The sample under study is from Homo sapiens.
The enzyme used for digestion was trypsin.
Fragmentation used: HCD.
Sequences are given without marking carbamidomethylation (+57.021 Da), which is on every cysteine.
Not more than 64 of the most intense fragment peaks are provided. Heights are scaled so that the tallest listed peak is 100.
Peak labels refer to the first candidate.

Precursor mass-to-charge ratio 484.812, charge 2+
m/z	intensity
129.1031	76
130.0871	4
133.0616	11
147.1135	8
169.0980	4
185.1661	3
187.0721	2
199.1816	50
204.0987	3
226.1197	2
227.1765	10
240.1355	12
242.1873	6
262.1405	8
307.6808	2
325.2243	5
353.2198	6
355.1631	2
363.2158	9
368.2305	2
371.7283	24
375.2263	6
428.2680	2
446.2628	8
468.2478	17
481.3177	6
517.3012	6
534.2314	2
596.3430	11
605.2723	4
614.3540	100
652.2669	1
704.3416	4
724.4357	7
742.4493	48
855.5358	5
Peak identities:
147.1135,y1+ +K
262.1405,y2+ +D
375.2263,y3+ +L
446.2628,y4+ +A
517.3012,y5+ +A
614.3540,y6+ +P
307.6808,y6++
742.4493,y7+ +K
371.7283,y7++
855.5358,y8+ +I
428.2680,y8++
227.1765,b2+ +LI
129.1031,y1-H2O+
130.0871,y1-NH3+
596.3430,y6-H2O+
724.4357,y7-H2O+
363.2158,y7-NH3++
199.1816,a2+
169.0980,internal PA
240.1355,internal PAA
242.1873,internal IK
353.2198,internal PAAL
368.2305,internal KPAA
468.2478,internal PAALD
Hits: {"LIKPAALDK": "99%"}
Monoisotopic mass: 967.6066 Da
Intensity explained: 90%
Protein: Centrosomal protein of 162 kDa (CEP162, Q5TB80)
Position in protein: 562-570
Taxon: Homo sapiens